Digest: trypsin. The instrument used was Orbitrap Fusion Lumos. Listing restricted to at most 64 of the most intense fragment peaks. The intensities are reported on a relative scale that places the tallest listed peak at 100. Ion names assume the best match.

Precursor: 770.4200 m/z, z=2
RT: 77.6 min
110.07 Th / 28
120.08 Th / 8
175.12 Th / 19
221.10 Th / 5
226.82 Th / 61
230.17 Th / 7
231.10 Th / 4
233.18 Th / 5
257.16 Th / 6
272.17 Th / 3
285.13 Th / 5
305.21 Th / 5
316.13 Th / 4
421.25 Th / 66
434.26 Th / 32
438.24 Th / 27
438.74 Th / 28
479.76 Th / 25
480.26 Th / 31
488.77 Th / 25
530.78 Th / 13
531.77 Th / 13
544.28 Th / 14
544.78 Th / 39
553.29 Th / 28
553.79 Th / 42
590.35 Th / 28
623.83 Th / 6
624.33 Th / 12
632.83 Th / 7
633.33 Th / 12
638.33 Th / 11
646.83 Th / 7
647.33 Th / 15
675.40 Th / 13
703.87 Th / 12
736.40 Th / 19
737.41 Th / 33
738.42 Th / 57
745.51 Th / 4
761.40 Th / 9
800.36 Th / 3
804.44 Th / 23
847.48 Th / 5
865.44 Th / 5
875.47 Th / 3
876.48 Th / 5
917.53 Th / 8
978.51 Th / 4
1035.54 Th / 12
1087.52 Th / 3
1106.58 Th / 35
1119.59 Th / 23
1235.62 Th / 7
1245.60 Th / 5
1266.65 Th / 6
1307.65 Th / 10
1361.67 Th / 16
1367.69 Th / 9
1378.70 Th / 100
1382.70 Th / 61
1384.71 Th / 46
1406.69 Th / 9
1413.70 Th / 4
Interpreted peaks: 120.08: imm(F), 175.12: y1, 257.16: y2-NH3, 305.21: cleaved tag, 421.25: y3, 434.26: b1, 544.78: y10-H2O^2, 553.79: y10^2, 675.40: b4, 736.40: y6, 804.44: b5, 865.44: y7, 917.53: b6, 978.51: y8, 1035.54: y9, 1106.58: y10, 1119.59: b8, 1266.65: b9
Best candidate: (+304.21)-EAGIELSDFVR
Confidence: very strong, 99%
Modifications: a TMTpro tag on the N-terminus | Elemental formula: C62[13C]7H111N15[15N]2O22 | Calculated monoisotopic mass: 1538.8265 Da | Mass error: -0.7 ppm | Bonds covered: 9 of 10 | Order not shown by the fragments: S7-D8